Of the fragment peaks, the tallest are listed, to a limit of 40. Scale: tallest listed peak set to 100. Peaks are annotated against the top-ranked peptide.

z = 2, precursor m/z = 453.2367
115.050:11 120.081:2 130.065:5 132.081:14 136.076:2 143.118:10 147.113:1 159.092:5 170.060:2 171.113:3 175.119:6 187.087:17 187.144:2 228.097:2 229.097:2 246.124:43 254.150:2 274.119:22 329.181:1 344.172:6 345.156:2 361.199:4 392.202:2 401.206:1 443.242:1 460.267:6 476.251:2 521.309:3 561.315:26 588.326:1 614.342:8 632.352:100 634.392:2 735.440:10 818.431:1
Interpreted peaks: 159.092: immonium W, 175.119: y(1), 246.124: a(2), 274.119: b(2), 344.172: y(2)-NH3, 345.156: b(3), 361.199: y(2), 401.206: y(6)-NH3^2, 443.242: y(3)-NH3, 460.267: y(3), 561.315: y(4), 614.342: y(5)-H2O, 632.352: y(5), 818.431: y(6)
What it could be:
1) SWATVWR (confidence 0.99)
Elemental formula: C43H60N12O10
Theoretical neutral mass: 904.4555 Da
Precursor mass error: +3.7 ppm
Cleavages seen: 6 of 6
Taxon: Cellulophaga lytica

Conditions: The study's record names Cellulophaga lytica and Pseudosulfitobacter pseudonitzschiae. The protease used was trypsin. Which instrument and fragmentation? Orbitrap Exploris 480 and HCD.